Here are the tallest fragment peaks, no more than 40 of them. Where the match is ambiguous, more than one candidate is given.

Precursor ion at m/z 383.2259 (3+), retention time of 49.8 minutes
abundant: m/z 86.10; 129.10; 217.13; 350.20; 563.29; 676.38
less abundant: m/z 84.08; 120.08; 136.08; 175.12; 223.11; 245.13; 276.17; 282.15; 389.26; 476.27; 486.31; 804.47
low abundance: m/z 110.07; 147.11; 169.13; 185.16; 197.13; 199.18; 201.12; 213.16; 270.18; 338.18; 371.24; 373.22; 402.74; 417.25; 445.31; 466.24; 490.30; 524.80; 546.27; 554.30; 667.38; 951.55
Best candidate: VPFKLPQYR [near certain]
PTMs: none
Elemental formula: C56H86N14O12
Theoretical neutral mass: 1146.6550 Da
Precursor error: +0.8 ppm
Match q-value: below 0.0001
Protein: Alpha-2-macroglobulin (MXAN_2417, Q1D9N6)
Position in protein: 1222-1230
Neutral mass: 1146.656 Da
Order not shown by the fragments: none
Matched peaks: y1 = 175.12 | y2 = 338.18 | y3 = 466.24 | y4 = 563.29 | y4++ = 282.15 | y5 = 676.38 | y6 = 804.47 | y6++ = 402.74 | y7 = 951.55 | y7++ = 476.27 | y8++ = 524.80 | y8+++ = 350.20 | b2 = 197.13 | y4-NH3 = 546.27 | a2 = 169.13 | internal-PF-CO = 217.13 | internal-PF = 245.13 | internal-FK = 276.17 | internal-PFK = 373.22 | internal-FKL = 389.26 | internal-PFKL = 486.31 | Imm-K-NH3 = 84.08 | Imm-L/I = 86.10 | Imm-F = 120.08 | Imm-Y = 136.08

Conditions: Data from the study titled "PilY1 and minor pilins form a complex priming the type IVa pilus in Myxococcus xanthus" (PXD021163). The sample was taken from Myxococcus xanthus DK 1622. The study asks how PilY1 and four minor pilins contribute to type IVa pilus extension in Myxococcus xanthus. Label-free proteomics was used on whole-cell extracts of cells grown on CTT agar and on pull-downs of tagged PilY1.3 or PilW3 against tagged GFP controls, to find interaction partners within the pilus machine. Sample conditions: strain: DK1622 derivative. Cleaved with trypsin. Source instrument: Q Exactive.